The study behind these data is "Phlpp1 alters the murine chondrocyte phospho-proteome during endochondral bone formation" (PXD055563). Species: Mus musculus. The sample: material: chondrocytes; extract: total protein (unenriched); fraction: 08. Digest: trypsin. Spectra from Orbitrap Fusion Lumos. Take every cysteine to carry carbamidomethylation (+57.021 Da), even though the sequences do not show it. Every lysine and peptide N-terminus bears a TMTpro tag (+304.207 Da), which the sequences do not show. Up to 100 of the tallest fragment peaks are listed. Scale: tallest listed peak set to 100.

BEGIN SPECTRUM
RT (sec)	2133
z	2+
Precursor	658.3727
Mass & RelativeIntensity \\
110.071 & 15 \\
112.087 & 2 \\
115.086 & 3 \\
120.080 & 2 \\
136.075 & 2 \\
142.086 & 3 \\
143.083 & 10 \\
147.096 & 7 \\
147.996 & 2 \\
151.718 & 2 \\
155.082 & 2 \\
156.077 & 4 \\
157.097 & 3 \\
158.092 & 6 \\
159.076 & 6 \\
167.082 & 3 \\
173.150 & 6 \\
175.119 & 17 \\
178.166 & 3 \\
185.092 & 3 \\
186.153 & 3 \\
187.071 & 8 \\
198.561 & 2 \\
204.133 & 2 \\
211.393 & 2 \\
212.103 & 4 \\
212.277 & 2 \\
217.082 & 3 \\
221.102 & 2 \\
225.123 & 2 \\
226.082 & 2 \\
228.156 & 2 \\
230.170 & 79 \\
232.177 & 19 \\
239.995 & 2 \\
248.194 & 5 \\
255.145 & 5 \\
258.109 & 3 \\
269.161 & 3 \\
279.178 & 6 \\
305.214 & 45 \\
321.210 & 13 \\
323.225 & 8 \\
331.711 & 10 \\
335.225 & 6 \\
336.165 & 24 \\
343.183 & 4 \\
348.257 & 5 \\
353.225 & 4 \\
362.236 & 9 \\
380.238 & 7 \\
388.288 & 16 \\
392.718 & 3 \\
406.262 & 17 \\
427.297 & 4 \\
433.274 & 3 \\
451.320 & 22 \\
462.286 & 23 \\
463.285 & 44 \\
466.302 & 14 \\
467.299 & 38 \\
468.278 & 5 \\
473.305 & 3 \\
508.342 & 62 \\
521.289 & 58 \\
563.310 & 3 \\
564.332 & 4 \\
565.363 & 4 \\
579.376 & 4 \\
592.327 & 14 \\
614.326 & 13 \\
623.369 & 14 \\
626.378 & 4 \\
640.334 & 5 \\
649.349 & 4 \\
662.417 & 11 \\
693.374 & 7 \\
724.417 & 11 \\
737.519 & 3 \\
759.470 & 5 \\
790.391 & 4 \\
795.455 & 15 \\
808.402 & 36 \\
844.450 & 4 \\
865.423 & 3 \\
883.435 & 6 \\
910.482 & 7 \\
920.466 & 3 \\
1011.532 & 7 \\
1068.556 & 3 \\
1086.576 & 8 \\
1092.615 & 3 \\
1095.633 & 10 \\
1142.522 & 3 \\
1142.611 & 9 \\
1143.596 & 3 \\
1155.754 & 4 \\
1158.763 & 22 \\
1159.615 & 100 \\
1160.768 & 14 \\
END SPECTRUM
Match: TDATDGK
ID confidence: secure
Calculated monoisotopic mass: 1314.7276 Da
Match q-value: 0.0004
Measured neutral mass: 1314.731 Da
Ion assignments: cleaved tag (305.21), b1 (406.26), y1 (451.32), y2 (508.34), b2 (521.29), a3 (564.33), b3 (592.33), y3 (623.37), b4 (693.37), y4 (724.42), b5-H2O (790.39), y5 (795.46), b5 (808.40), b6 (865.42), y6 (910.48)